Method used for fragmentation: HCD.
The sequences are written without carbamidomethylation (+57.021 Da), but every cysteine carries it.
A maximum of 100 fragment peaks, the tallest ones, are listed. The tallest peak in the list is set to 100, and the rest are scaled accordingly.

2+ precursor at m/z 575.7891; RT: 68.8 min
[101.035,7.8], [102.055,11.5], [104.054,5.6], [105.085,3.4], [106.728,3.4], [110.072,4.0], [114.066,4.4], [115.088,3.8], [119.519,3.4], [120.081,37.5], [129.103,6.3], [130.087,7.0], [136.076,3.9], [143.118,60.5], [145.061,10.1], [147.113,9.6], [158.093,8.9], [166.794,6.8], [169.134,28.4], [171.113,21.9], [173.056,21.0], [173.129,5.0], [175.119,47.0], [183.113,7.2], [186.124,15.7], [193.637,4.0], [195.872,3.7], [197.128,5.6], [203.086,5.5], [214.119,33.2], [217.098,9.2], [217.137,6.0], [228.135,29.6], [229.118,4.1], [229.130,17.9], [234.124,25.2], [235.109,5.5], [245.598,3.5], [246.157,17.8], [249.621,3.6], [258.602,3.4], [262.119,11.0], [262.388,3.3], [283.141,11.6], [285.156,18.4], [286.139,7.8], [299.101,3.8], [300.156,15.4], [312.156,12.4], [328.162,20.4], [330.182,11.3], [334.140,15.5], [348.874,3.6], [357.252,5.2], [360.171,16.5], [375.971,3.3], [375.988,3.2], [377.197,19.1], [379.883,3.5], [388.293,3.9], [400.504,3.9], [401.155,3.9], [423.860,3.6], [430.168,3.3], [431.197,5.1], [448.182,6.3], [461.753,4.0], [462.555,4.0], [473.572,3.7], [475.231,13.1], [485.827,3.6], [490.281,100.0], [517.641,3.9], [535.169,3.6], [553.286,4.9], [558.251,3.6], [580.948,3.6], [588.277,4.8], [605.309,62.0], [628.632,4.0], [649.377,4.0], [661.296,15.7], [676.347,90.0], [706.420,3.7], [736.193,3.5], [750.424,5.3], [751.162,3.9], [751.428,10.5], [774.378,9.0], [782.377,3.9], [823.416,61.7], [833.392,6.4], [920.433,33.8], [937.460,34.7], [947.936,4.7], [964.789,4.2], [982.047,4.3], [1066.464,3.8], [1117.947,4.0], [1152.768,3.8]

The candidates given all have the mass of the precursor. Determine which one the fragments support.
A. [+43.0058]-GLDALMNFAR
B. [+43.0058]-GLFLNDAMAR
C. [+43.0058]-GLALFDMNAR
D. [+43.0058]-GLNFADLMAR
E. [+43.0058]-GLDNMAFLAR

D, that is, [+43.0058]-GLNFADLMAR. Count of matched b and y ions: 5 for A, 7 for B, 6 for C, 14 for D and 5 for E.

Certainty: near certain, 99%
Labelled peaks: 101.035 is b1; 104.054 is Imm-M; 120.081 is Imm-F; 158.093 is y1-NH3; 175.119 is y1; 186.124 is a2; 203.086 is MA internal; 214.119 is b2; 228.135 is LN internal; 229.118 is DL internal; 229.130 is y2-NH3; 234.124 is NF-CO internal; 246.157 is y2; 262.119 is NF internal; 300.156 is ADL internal; 328.162 is b3; 334.140 is FAD internal; 360.171 is y3-NH3; 377.197 is y3; 431.197 is ADLM internal; 448.182 is NFAD internal; 475.231 is b4; 490.281 is y4; 588.277 is y5-NH3; 605.309 is y5; 661.296 is b6; 676.347 is y6; 774.378 is b7; 823.416 is y7; 920.433 is y8-NH3; 937.460 is y8